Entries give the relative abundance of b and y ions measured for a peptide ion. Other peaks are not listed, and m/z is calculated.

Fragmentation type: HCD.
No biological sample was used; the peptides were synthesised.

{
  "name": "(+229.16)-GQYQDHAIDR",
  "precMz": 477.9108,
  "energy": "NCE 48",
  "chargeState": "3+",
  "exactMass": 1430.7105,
  "peaks": [
  {"mass": 175.119, "rel_int": 85, "label": "y1"},
  {"mass": 287.192, "rel_int": 46, "label": "b1"},
  {"mass": 290.146, "rel_int": 12, "label": "y2"},
  {"mass": 306.167, "rel_int": 4, "label": "y5++"},
  {"mass": 403.230, "rel_int": 19, "label": "y3"},
  {"mass": 415.250, "rel_int": 100, "label": "b2"},
  {"mass": 474.267, "rel_int": 49, "label": "y4"},
  {"mass": 479.733, "rel_int": 2, "label": "b6++"},
  {"mass": 578.314, "rel_int": 20, "label": "b3"},
  {"mass": 611.326, "rel_int": 22, "label": "y5"},
  {"mass": 706.372, "rel_int": 9, "label": "b4"},
  {"mass": 726.353, "rel_int": 4, "label": "y6"},
  {"mass": 821.399, "rel_int": 18, "label": "b5"}
]
}

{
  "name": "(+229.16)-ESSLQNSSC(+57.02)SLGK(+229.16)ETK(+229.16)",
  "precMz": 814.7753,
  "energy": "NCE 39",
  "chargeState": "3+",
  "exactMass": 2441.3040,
  "peaks": [
  {"mass": 359.213, "rel_int": 100, "label": "b1"},
  {"mass": 376.276, "rel_int": 84, "label": "y1"},
  {"mass": 446.245, "rel_int": 46, "label": "b2"},
  {"mass": 477.323, "rel_int": 76, "label": "y2"},
  {"mass": 482.316, "rel_int": 14, "label": "y4++"},
  {"mass": 510.826, "rel_int": 41, "label": "y5++"},
  {"mass": 533.277, "rel_int": 91, "label": "b3"},
  {"mass": 567.368, "rel_int": 17, "label": "y6++"},
  {"mass": 606.366, "rel_int": 41, "label": "y3"},
  {"mass": 610.884, "rel_int": 23, "label": "y7++"},
  {"mass": 646.361, "rel_int": 64, "label": "b4"},
  {"mass": 690.900, "rel_int": 14, "label": "y8++"},
  {"mass": 734.416, "rel_int": 16, "label": "y9++"},
  {"mass": 774.419, "rel_int": 66, "label": "b5"},
  {"mass": 777.932, "rel_int": 22, "label": "y10++"},
  {"mass": 834.953, "rel_int": 27, "label": "y11++"},
  {"mass": 888.462, "rel_int": 30, "label": "b6"},
  {"mass": 898.982, "rel_int": 17, "label": "y12++"},
  {"mass": 918.980, "rel_int": 12, "label": "b13++"},
  {"mass": 955.524, "rel_int": 9, "label": "y13++"},
  {"mass": 963.624, "rel_int": 6, "label": "y4"},
  {"mass": 975.494, "rel_int": 17, "label": "b7"},
  {"mass": 983.501, "rel_int": 10, "label": "b14++"},
  {"mass": 999.041, "rel_int": 5, "label": "y14++"},
  {"mass": 1020.645, "rel_int": 31, "label": "y5"},
  {"mass": 1034.025, "rel_int": 9, "label": "b15++"},
  {"mass": 1042.557, "rel_int": 13, "label": "y15++"},
  {"mass": 1062.526, "rel_int": 8, "label": "b8"},
  {"mass": 1222.557, "rel_int": 5, "label": "b9"},
  {"mass": 1309.589, "rel_int": 6, "label": "b10"},
  {"mass": 1380.792, "rel_int": 4, "label": "y8"},
  {"mass": 1422.673, "rel_int": 5, "label": "b11"},
  {"mass": 1467.824, "rel_int": 6, "label": "y9"},
  {"mass": 1479.695, "rel_int": 3, "label": "b12"},
  {"mass": 1554.856, "rel_int": 3, "label": "y10"}
]
}

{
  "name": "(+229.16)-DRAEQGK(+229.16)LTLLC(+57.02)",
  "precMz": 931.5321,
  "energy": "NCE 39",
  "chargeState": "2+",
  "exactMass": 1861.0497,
  "peaks": [
  {"mass": 179.048, "rel_int": 74, "label": "y1"},
  {"mass": 292.133, "rel_int": 25, "label": "y2"},
  {"mass": 345.197, "rel_int": 96, "label": "b1"},
  {"mass": 501.298, "rel_int": 37, "label": "b2"},
  {"mass": 572.335, "rel_int": 19, "label": "b3"},
  {"mass": 622.362, "rel_int": 100, "label": "b7++"},
  {"mass": 678.904, "rel_int": 57, "label": "b8++"},
  {"mass": 701.378, "rel_int": 43, "label": "b4"},
  {"mass": 729.427, "rel_int": 92, "label": "b9++"},
  {"mass": 759.437, "rel_int": 23, "label": "y11++"},
  {"mass": 785.969, "rel_int": 46, "label": "b10++"},
  {"mass": 842.512, "rel_int": 25, "label": "b11++"},
  {"mass": 886.458, "rel_int": 31, "label": "b6"},
  {"mass": 1033.628, "rel_int": 5, "label": "y7"},
  {"mass": 1243.716, "rel_int": 5, "label": "b7"},
  {"mass": 1361.766, "rel_int": 11, "label": "y10"}
]
}

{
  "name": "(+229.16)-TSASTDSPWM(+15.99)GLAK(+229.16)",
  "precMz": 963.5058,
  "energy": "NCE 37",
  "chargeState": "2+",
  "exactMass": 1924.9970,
  "peaks": [
  {"mass": 331.218, "rel_int": 24, "label": "b1"},
  {"mass": 376.276, "rel_int": 50, "label": "y1"},
  {"mass": 418.250, "rel_int": 25, "label": "b2"},
  {"mass": 447.313, "rel_int": 40, "label": "y2"},
  {"mass": 489.287, "rel_int": 25, "label": "b3"},
  {"mass": 560.397, "rel_int": 10, "label": "y3"},
  {"mass": 576.319, "rel_int": 21, "label": "b4"},
  {"mass": 617.418, "rel_int": 38, "label": "y4"},
  {"mass": 677.367, "rel_int": 11, "label": "b5"},
  {"mass": 764.454, "rel_int": 4, "label": "y5"},
  {"mass": 792.394, "rel_int": 100, "label": "b6"},
  {"mass": 879.426, "rel_int": 39, "label": "b7"},
  {"mass": 976.478, "rel_int": 5, "label": "b8"},
  {"mass": 1047.586, "rel_int": 4, "label": "y7"},
  {"mass": 1162.558, "rel_int": 10, "label": "b9"},
  {"mass": 1309.593, "rel_int": 1, "label": "b10"},
  {"mass": 1366.615, "rel_int": 1, "label": "b11"}
]
}

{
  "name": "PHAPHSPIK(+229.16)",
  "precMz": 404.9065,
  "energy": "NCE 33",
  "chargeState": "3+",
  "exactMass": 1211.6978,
  "peaks": [
  {"mass": 235.119, "rel_int": 85, "label": "b2"},
  {"mass": 270.638, "rel_int": 35, "label": "b5++"},
  {"mass": 293.710, "rel_int": 34, "label": "y3++"},
  {"mass": 306.156, "rel_int": 18, "label": "b3"},
  {"mass": 314.154, "rel_int": 13, "label": "b6++"},
  {"mass": 376.276, "rel_int": 100, "label": "y1"},
  {"mass": 454.282, "rel_int": 9, "label": "y6++"},
  {"mass": 489.360, "rel_int": 51, "label": "y2"},
  {"mass": 540.268, "rel_int": 5, "label": "b5"},
  {"mass": 586.413, "rel_int": 85, "label": "y3"},
  {"mass": 673.445, "rel_int": 23, "label": "y4"}
]
}

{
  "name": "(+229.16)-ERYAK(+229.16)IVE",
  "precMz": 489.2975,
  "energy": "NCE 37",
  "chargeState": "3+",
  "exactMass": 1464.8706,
  "peaks": [
  {"mass": 148.060, "rel_int": 80, "label": "y1"},
  {"mass": 247.129, "rel_int": 60, "label": "y2"},
  {"mass": 258.161, "rel_int": 100, "label": "b2++"},
  {"mass": 359.213, "rel_int": 20, "label": "b1"},
  {"mass": 476.289, "rel_int": 33, "label": "y6++"},
  {"mass": 553.840, "rel_int": 33, "label": "b5++"},
  {"mass": 554.340, "rel_int": 80, "label": "y7++"},
  {"mass": 610.382, "rel_int": 47, "label": "b6++"},
  {"mass": 717.471, "rel_int": 27, "label": "y4"},
  {"mass": 749.414, "rel_int": 53, "label": "b4"},
  {"mass": 788.508, "rel_int": 27, "label": "y5"},
  {"mass": 951.571, "rel_int": 33, "label": "y6"}
]
}